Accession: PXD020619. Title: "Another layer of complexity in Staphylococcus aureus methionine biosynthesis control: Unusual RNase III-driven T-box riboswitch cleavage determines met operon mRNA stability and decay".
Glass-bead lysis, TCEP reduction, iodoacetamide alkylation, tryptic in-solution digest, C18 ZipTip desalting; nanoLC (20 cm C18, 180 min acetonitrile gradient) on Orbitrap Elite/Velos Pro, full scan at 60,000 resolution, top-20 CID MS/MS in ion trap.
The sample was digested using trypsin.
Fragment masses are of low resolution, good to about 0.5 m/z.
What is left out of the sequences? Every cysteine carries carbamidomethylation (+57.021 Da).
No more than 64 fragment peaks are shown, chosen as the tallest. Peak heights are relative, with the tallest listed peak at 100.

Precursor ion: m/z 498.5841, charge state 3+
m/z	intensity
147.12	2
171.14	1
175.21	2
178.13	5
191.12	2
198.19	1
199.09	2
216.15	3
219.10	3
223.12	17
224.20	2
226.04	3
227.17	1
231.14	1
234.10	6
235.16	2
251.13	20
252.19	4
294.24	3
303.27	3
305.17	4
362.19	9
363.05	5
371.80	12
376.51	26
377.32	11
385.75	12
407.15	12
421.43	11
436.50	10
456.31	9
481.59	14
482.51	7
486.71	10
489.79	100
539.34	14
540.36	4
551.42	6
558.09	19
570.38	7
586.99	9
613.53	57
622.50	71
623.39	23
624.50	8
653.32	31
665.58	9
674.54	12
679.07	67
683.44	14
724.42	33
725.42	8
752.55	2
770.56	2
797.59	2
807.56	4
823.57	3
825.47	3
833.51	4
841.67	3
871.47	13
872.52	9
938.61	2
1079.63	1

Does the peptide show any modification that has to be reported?
The answer is no.

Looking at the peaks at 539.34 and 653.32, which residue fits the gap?
The match is asparagine (N): gap 113.98, residue mass 114.04.

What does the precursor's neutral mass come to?
The expression (m/z − 1.00728) × 3 evaluates to 1492.730 Da.

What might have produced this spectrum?
  HIEDKFANYAASK: 0.99

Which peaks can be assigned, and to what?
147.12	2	y1
171.14	1	?
175.21	2	?
178.13	5	?
191.12	2	?
198.19	1	?
199.09	2	?
216.15	3	y2-H2O
219.10	3	?
223.12	17	a2
224.20	2	?
226.04	3	?
227.17	1	?
231.14	1	?
234.10	6	y2
235.16	2	?
251.13	20	b2
252.19	4	?
294.24	3	?
303.27	3	?
305.17	4	y3
362.19	9	b3-H2O
363.05	5	?
371.80	12	?
376.51	26	?
377.32	11	?
385.75	12	b6++
407.15	12	?
421.43	11	b7++
436.50	10	y8++
456.31	9	?
481.59	14	?
482.51	7	?
486.71	10	?
489.79	100	?
539.34	14	y5
540.36	4	y5 isotope
551.42	6	?
558.09	19	y10++
570.38	7	?
586.99	9	?
613.53	57	y11-H2O++
622.50	71	y11++
623.39	23	?
624.50	8	?
653.32	31	y6
665.58	9	b12-H2O++
674.54	12	b12++
679.07	67	y12++
683.44	14	?
724.42	33	y7
725.42	8	y7 isotope
752.55	2	?
770.56	2	?
797.59	2	?
807.56	4	?
823.57	3	?
825.47	3	?
833.51	4	?
841.67	3	?
871.47	13	y8
872.52	9	y8 isotope
938.61	2	?
1079.63	1	?